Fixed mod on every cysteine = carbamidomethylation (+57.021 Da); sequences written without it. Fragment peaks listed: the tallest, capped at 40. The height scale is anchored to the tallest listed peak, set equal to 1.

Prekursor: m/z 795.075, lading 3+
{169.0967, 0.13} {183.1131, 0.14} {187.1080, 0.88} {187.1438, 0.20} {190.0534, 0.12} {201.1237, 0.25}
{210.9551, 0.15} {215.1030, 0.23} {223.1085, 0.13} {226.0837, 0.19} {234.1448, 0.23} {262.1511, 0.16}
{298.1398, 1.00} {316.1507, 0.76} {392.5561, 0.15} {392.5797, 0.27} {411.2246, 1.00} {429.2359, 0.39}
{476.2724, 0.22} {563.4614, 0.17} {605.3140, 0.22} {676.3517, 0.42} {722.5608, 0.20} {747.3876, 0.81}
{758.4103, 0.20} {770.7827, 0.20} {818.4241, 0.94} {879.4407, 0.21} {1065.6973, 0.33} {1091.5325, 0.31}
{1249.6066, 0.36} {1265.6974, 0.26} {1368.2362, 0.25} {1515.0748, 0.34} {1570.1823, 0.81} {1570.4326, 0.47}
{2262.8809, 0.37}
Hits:
  DVTLVSYSLGVGTCLAAAEELSK (near certain)
Formula: C103H171N25O37S
Calculated mass: 2382.1988 Da
Bond coverage: 11 of 22
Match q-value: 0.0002
From protein: Pyruvate dehydrogenase E1 component subunit beta (A0A3Q0KBK2)
Protein positions: 237-259
Protein's organism: Schistosoma mansoni
Measured neutral mass: 2382.203 Da
Residues the ladder does not order: D1-V2, V5-V11, G12-T13, C14-L15, E20-L21, S22-K23
Ions assigned: int(VT-H2O) (183.1131), a2 (187.1080), int(VT) (201.1237), b2 (215.1030), y2 (234.1448), b3-H2O (298.1398), b3 (316.1507), b4-H2O (411.2246), b4 (429.2359), y4 (476.2724), y5 (605.3140), y6 (676.3517), y7 (747.3876), y8 (818.4241), y10 (1091.5325), y12 (1249.6066)

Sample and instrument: Organism of origin: Schistosoma mansoni. Conditions of this sample: material: esophageal fragment; time: adult, 45 days after mouse infection. Cleavage enzyme: trypsin.